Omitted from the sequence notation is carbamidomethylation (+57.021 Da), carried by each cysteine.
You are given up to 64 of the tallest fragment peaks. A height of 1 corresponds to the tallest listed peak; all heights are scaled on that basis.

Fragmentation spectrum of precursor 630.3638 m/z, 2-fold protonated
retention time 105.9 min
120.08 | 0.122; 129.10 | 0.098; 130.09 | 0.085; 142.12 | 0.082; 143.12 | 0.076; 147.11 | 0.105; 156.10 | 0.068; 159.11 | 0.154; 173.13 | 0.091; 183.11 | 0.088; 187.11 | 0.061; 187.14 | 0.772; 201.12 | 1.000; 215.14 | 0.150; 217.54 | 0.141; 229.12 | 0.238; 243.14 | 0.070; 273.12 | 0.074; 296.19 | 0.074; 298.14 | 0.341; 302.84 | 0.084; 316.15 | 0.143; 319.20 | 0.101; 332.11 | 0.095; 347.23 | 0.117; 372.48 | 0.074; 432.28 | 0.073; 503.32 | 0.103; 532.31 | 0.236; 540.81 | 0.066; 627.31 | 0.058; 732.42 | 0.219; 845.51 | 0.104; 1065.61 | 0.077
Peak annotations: y1-H2O (129.10), y1-NH3 (130.09), y1 (147.11), int. SV-CO (159.11), int. SV (187.11), int. LT-CO (187.14), a2 (201.12), int. LT (215.14), b2 (229.12), int. GQS (273.12), b3-H2O (298.14), b3 (316.15), y3 (347.23), y5 (532.31), y7 (732.42), y8 (845.51)
Proposed peptide: DISVLTVGQSLK
Match confidence: 99%
Modified residues: none; Theoretical neutral mass: 1258.7133 Da; Precursor mass error: -0.2 ppm; Cleavages seen: 7 of 11; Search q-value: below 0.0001; Protein's organism: Proteus mirabilis; Stretches of unproven order: D1-I2, T6-V7, G8-Q9, S10-L11

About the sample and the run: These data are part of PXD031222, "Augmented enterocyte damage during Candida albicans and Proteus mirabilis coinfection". Species listed for the study: Candida albicans and Proteus mirabilis HI4320. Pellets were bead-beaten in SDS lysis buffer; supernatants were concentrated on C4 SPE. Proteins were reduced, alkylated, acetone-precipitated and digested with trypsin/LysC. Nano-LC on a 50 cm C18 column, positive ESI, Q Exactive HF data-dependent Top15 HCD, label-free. Experimental condition: strain: HI4320; medium: KBM cell culture medium; treatment: none (unconditioned medium); time: 5 h. Digestion was done with trypsin. The mass spectrometer was Q Exactive HF.